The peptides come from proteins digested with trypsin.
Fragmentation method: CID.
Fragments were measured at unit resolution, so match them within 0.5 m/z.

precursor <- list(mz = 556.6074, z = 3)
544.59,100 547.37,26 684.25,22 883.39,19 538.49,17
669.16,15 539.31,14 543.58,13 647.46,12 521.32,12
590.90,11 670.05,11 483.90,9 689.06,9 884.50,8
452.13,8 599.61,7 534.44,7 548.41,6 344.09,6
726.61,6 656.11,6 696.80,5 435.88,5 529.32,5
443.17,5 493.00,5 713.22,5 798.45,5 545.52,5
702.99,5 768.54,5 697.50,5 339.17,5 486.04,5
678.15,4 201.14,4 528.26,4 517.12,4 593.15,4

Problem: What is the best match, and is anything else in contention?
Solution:
1) EQVIINTWYGGEMK 0.99

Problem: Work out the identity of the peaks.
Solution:
521.32 y5+
684.25 y6+
435.88 y7++
543.58 y9++
798.45 b7+
493.00 b8++
590.90 y10-H2O++
647.46 y11-H2O++
339.17 b3-H2O+
483.90 b8-H2O++

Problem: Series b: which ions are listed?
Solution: b7 and b8.

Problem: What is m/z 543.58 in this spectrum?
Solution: m/z 543.58: y9++, the last 9 residues (NTWYGGEMK), charge 2+.

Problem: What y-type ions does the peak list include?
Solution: y5, y6, y7 and y9.